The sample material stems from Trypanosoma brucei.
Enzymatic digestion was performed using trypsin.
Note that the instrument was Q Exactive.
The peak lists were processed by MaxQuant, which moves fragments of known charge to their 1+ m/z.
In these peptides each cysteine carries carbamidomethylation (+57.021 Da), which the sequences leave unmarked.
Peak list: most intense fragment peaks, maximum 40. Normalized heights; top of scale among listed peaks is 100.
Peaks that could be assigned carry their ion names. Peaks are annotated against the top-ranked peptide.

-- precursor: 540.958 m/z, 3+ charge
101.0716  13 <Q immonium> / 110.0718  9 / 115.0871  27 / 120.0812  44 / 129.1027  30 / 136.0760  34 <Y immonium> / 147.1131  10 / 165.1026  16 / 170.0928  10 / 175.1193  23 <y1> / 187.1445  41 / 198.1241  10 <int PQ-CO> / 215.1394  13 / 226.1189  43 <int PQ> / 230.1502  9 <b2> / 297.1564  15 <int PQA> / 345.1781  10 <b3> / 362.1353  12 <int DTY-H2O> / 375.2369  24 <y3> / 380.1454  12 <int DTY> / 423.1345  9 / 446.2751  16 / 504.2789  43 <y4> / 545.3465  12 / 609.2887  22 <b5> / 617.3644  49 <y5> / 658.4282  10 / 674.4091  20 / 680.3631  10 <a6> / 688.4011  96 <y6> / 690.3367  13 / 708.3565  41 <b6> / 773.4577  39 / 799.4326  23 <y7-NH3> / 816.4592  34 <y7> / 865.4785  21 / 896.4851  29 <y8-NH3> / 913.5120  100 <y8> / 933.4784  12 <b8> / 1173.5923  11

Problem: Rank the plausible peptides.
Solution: TKDTYVPQALESLR
Estimated confidence: 99%
Alternatives: none found

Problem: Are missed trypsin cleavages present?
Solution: Yes: after K2 (1 in all).